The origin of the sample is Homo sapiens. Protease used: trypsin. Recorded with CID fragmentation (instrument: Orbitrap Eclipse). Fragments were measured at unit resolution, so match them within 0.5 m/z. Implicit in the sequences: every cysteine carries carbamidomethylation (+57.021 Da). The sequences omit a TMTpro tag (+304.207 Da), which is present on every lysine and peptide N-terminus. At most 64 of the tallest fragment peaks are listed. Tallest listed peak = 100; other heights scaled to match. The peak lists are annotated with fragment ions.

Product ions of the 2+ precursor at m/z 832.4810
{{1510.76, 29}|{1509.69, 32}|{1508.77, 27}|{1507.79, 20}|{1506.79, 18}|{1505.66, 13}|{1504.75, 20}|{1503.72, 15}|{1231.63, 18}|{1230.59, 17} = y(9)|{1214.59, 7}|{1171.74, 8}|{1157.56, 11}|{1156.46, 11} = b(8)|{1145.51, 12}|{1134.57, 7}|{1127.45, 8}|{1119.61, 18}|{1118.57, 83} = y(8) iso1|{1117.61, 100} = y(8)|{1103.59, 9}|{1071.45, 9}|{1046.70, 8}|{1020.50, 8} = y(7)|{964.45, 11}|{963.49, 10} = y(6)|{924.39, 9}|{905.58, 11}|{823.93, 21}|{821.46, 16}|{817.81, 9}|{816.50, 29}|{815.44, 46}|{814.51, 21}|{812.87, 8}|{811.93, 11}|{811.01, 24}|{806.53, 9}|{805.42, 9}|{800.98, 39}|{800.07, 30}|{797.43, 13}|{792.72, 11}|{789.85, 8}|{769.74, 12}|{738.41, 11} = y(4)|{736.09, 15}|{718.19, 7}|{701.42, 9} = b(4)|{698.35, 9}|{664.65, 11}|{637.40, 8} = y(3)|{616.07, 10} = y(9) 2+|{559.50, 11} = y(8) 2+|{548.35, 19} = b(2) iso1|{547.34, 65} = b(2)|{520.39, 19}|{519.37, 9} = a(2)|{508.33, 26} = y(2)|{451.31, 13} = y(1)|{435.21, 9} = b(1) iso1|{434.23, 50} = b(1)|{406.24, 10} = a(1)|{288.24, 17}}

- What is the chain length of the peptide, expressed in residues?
  10 residues.

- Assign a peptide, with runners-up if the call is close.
  ELPGPQTEGK
Match probability: 0.99

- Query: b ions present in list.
  b1, b2, b4 and b8.

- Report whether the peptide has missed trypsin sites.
  None.